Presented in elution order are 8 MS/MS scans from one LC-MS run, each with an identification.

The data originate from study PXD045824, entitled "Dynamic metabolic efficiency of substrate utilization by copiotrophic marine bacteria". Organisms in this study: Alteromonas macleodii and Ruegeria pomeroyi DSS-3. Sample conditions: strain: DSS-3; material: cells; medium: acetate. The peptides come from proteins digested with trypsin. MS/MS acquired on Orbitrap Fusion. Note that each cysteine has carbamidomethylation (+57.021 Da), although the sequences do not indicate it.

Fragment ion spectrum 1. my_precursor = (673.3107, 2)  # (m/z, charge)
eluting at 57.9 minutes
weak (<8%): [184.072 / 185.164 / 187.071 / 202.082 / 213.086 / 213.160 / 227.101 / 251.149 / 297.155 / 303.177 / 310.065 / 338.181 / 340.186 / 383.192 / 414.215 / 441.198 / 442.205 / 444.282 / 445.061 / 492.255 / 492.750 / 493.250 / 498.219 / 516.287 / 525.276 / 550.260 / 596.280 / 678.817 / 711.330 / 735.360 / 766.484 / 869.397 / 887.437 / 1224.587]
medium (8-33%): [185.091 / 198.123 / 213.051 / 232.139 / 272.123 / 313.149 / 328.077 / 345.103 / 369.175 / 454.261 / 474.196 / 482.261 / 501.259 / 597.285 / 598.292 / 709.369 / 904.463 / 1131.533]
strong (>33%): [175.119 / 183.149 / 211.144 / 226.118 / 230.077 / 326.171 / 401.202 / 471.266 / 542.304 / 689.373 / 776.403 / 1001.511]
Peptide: NDDPQSFAPAGAR [99%]
Calculated mass: 1344.6058 Da
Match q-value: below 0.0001
Order not fixed by the main ion series: N1-D2, P9-A10, G11-A12
Peaks accounted for: y1+ at 175.119, DP-CO internal at 185.091, PQ-CO internal at 198.123, a2+ at 202.082, b2-NH3+ at 213.051, DP internal at 213.086, PQ internal at 226.118, b2+ at 230.077, APAG internal at 297.155, y3+ at 303.177, PQS internal at 313.149, b3-NH3+ at 328.077, b3+ at 345.103, y5+ at 471.266, y10-H2O++ at 492.255, y10-NH3++ at 492.750, y10-NH3++ 13C at 493.250, y10++ at 501.259, y6-NH3+ at 525.276, y6+ at 542.304, y11-NH3++ at 550.260, y7+ at 689.373, y8+ at 776.403, y9-NH3+ at 887.437, y9+ at 904.463, y10+ at 1001.511

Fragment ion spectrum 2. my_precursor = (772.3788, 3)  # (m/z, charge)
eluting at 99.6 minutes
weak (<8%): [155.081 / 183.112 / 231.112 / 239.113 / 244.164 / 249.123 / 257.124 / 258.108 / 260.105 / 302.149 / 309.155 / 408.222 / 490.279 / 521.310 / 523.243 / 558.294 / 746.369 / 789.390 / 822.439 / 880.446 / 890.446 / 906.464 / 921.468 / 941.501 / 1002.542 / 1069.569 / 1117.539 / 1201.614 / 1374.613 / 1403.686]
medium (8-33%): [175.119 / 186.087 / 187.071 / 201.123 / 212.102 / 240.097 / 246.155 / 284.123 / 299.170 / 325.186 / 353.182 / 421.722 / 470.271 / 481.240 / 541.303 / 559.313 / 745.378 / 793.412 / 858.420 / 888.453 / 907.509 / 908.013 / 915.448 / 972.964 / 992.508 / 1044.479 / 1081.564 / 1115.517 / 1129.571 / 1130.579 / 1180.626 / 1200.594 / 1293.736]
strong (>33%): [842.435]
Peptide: KAASEEELGEAMQVPGEIAEAR [99%]
Calculated mass: 2314.1111 Da
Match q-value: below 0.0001
Order not fixed by the main ion series: K1-L8, G16-E17, I18-E20
Peaks accounted for: y1+ at 175.119, b2-NH3+ at 183.112, GEA-H2O internal at 240.097, y2+ at 246.155, GEA internal at 258.108, PGE internal at 284.123, QVP internal at 325.186, y8++ at 421.722, y5-H2O+ at 541.303, y5+ at 559.313, y7+ at 745.378, y8+ at 842.435, b8+ at 858.420, b9+ at 915.448, y9+ at 941.501, b10+ at 1044.479, y10+ at 1069.569, b11+ at 1115.517, y11+ at 1200.594, b13+ at 1374.613

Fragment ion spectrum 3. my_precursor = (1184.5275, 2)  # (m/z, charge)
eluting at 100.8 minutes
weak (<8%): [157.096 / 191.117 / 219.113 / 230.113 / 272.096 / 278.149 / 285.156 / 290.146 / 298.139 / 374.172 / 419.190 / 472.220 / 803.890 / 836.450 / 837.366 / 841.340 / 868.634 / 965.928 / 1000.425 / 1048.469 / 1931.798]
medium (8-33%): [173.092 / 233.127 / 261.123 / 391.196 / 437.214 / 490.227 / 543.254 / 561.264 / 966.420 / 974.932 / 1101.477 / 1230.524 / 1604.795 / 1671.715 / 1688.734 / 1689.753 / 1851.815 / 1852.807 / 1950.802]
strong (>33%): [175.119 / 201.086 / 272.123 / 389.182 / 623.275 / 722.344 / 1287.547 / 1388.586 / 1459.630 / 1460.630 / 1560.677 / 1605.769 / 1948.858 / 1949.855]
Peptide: AEAFPYQTATGETYDVGEFDR with an M+1 precursor [90%]
Calculated mass: 2366.0339 Da
Order not fixed by the main ion series: A1-E2, G17-E18
Peaks accounted for: VG internal at 157.096, a2+ at 173.092, y1+ at 175.119, AF-CO internal at 191.117, b2+ at 201.086, AF internal at 219.113, QT internal at 230.113, PY-CO internal at 233.127, PY internal at 261.123, b3+ at 272.123, y2+ at 290.146, PYQ internal at 389.182, a4+ at 391.196, b4+ at 419.190, y3+ at 437.214, PYQT internal at 490.227, PYQTA internal at 561.264, y5+ at 623.275, y6+ at 722.344, y7+ at 837.366, y17-H2O++ at 965.928, y17-NH3++ at 966.420, y17++ at 974.932, y8+ at 1000.425, y18++ at 1048.469, y9+ at 1101.477, y10+ at 1230.524, y11+ at 1287.547, y12+ at 1388.586, y13+ at 1459.630, y13+ 13C at 1460.630, y14+ at 1560.677, y15-NH3+ at 1671.715, y15+ at 1688.734, y16+ at 1851.815, y16+ 13C at 1852.807, y17-NH3+ at 1931.798, y17+ at 1948.858, y17+ 13C at 1949.855

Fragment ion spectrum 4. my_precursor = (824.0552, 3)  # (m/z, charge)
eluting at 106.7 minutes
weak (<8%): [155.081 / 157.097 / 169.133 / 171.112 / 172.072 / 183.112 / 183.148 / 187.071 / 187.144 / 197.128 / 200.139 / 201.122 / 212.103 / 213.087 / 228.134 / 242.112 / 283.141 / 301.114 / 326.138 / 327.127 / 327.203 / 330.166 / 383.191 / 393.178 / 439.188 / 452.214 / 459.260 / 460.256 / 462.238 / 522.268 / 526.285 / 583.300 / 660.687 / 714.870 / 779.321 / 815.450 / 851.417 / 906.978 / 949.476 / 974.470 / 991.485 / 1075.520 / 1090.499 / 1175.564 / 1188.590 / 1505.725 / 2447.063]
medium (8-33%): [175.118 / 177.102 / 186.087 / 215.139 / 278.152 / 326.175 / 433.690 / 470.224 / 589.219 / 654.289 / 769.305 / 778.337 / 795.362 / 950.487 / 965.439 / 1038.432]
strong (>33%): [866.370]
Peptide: SGPLDPNNPVTLDGQVPDGGFDMK [90%]
Calculated mass: 2469.1482 Da
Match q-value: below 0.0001
Order not fixed by the main ion series: S1-P3, L4-D5, P6-N8, P9-V10, T11-Q15, G19-F21, M23-K24
Peaks accounted for: GP internal at 155.081, PV-CO internal at 169.133, VT-H2O internal at 183.112, GQ internal at 186.087, TL-CO internal at 187.144, PV internal at 197.128, QV-CO internal at 200.139, VT internal at 201.122, PN internal at 212.103, DP internal at 213.087, TL internal at 215.139, QV internal at 228.134, b3+ at 242.112, y2+ at 278.152, DGQ internal at 301.114, DPN internal at 327.127, TLD internal at 330.166, GPLD internal at 383.191, y3+ at 393.178, y8++ at 433.690, b5-H2O+ at 452.214, b5+ at 470.224, PNNPV internal at 522.268, PVTLD internal at 526.285, y6+ at 654.289, y7+ at 769.305, b8-NH3+ at 778.337, b8+ at 795.362, y8+ at 866.370, y9+ at 965.439, b10-NH3+ at 974.470, b10+ at 991.485, b11-NH3+ at 1075.520, b12-NH3+ at 1188.590, b15+ at 1505.725

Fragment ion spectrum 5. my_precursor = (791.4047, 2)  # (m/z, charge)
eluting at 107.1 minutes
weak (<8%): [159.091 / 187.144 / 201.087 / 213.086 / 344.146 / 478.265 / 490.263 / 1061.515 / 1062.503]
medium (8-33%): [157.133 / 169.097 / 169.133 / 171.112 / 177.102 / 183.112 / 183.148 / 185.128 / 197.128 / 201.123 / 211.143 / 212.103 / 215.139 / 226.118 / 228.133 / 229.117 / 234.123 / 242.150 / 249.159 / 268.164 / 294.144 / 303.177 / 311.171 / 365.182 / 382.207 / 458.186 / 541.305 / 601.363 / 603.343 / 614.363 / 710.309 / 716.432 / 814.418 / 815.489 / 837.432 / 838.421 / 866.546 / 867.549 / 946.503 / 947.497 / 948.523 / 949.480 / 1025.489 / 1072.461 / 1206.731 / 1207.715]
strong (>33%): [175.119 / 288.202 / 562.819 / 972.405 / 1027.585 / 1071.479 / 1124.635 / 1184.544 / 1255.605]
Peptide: LDDNPPDVILSDIR [90%]
Calculated mass: 1580.8046 Da
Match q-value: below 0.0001
Order not fixed by the main ion series: L1-D2, P6-D7, S11-D12
Peaks accounted for: y1+ at 175.119, a2+ at 201.123, b2+ at 229.117, y2+ at 288.202, b3+ at 344.146, b4+ at 458.186, y4+ at 490.263, y10++ at 562.819, y5+ at 603.343, y6+ at 716.432, y7+ at 815.489, y9+ at 1027.585, y10+ at 1124.635

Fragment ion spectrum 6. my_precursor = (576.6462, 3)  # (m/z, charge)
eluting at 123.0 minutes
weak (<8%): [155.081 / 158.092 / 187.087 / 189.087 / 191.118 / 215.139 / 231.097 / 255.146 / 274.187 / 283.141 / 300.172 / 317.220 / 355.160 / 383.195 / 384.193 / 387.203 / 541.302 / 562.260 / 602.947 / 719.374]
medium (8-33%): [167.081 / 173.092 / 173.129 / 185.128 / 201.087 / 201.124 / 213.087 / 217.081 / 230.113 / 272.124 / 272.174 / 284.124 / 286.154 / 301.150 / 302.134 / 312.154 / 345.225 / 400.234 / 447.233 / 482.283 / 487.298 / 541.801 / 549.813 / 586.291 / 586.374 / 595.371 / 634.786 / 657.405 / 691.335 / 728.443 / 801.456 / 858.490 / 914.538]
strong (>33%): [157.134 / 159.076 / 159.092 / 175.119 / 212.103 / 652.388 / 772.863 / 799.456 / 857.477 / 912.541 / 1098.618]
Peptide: ASAAETVWLFGLHAVR [99%]
Calculated mass: 1726.9155 Da
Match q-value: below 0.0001
Order not fixed by the main ion series: A1-S2, E5-V7
Peaks accounted for: y1-NH3+ at 158.092, b2+ at 159.076, imm W at 159.092, AE-CO internal at 173.092, TV-CO internal at 173.129, y1+ at 175.119, AE internal at 201.087, TV internal at 201.124, b3-H2O+ at 212.103, ET-H2O internal at 213.087, b3+ at 230.113, ET internal at 231.097, AAE internal at 272.124, WL-CO internal at 272.174, y2+ at 274.187, b4-H2O+ at 283.141, AET-H2O internal at 284.124, VW internal at 286.154, WL internal at 300.172, b4+ at 301.150, AET internal at 302.134, y3+ at 345.225, TVW internal at 387.203, y7++ at 400.234, y4+ at 482.283, y9-NH3++ at 541.302, y9++ at 549.813, y5+ at 595.371, y6+ at 652.388, y7+ at 799.456, y8+ at 912.541, y9+ at 1098.618

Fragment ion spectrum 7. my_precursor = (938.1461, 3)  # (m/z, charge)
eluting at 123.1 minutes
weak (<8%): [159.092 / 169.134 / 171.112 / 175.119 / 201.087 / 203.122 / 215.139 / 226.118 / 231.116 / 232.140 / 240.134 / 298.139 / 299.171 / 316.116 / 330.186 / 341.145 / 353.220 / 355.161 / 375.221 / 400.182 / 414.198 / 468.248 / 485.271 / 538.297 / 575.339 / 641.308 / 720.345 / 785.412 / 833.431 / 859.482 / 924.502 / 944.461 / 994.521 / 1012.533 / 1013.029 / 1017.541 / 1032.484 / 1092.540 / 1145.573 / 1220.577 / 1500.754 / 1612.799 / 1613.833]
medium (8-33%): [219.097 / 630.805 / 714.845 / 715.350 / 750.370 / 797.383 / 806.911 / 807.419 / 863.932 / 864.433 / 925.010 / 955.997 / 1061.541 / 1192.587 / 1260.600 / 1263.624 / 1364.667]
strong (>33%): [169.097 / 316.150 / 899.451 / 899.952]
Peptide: MVVIAEHHDIDPAAINAILTGVSEPAE [99%]
Calculated mass: 2811.4113 Da
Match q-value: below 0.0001
Order not fixed by the main ion series: M1-V2, I4-D9, P12-A13, T20-E24, A26-E27
Peaks accounted for: PA internal at 169.097, y2-H2O+ at 201.087, a2+ at 203.122, LT internal at 215.139, y2+ at 219.097, b2+ at 231.116, PAA internal at 240.134, y3-H2O+ at 298.139, AIN internal at 299.171, y3+ at 316.150, b3+ at 330.186, PAAI internal at 353.220, DPAA internal at 355.161, PAAINA internal at 538.297, b11++ at 630.805, b13++ at 714.845, b13++ 13C at 715.350, b14++ at 750.370, b15++ at 806.911, b15++ 13C at 807.419, b16++ at 863.932, b16++ 13C at 864.433, b17++ at 899.451, b17++ 13C at 899.952, b18++ at 955.997, b19++ at 1012.533, b19++ 13C at 1013.029, b9+ at 1032.484, b10+ at 1145.573, b11+ at 1260.600, b15+ at 1612.799

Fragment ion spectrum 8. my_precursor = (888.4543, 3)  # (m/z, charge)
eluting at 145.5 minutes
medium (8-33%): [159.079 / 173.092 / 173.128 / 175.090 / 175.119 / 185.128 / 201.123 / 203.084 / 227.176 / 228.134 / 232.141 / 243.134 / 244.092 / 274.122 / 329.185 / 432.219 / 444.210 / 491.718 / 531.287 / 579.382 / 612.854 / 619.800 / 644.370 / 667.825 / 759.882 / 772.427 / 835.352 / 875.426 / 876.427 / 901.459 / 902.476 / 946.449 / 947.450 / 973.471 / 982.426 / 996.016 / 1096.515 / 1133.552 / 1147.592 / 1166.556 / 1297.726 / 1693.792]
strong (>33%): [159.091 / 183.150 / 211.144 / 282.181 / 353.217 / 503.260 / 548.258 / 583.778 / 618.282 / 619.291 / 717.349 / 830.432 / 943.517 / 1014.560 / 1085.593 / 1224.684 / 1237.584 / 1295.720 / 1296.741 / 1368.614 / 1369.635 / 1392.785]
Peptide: PEDLNHEFLAAMPLAALLVDQAER [99%]
Calculated mass: 2662.3425 Da
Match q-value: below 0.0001
Order not fixed by the main ion series: P1-E7, P13-L14, Q21-E23
Peaks accounted for: AM-CO internal at 175.090, y1+ at 175.119, PL-CO internal at 183.150, LA internal at 185.128, AM internal at 203.084, PL internal at 211.144, LL internal at 227.176, LN internal at 228.134, DQ internal at 244.092, AAM internal at 274.122, PLA internal at 282.181, PLAA internal at 353.217, b8++ at 491.718, y4+ at 503.260, b9++ at 548.258, PLAALL internal at 579.382, b10++ at 583.778, y5+ at 618.282, b11++ at 619.291, y6+ at 717.349, y7+ at 830.432, b7+ at 835.352, y8+ at 943.517, b8+ at 982.426, y9+ at 1014.560, y10+ at 1085.593, b10+ at 1166.556, b11+ at 1237.584, y12+ at 1295.720, b12+ at 1368.614